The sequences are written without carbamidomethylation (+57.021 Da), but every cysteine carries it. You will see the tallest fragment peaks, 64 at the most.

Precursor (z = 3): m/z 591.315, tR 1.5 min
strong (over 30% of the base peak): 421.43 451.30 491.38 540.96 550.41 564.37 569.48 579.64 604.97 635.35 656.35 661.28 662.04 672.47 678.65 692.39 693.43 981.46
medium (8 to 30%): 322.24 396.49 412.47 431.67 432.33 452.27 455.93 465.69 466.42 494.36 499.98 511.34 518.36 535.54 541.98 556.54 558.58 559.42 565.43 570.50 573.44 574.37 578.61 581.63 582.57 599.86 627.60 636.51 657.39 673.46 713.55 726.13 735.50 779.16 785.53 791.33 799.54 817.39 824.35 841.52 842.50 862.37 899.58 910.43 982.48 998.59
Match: TPWTLDPVAVGALEFR
Estimated confidence: probable, 90%
Modified residues: none; Formula: C83H126N20O23; Monoisotopic mass: 1770.9305 Da; Backbone bonds with an ion: 8 of 15
Marked peaks:
mz,ion
322.24,y2+
431.67,y8++
451.30,y3+
452.27,y3+ isotope
455.93,b8++
491.38,b9++
540.96,b10++
564.37,y4+
565.43,y4+ isotope
569.48,b11++
604.97,b12++
635.35,y5+
636.51,y5+ isotope
661.28,b13++
692.39,y6+
693.43,y6+ isotope
726.13,b14++
799.54,b15++
910.43,b8+
981.46,b9+
982.48,b9+ isotope

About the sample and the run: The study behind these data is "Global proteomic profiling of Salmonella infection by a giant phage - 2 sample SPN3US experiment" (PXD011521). Peptides were produced with trypsin as the protease. Instrument: LTQ Orbitrap Velos. Expect fragment mass errors of up to 0.5 m/z.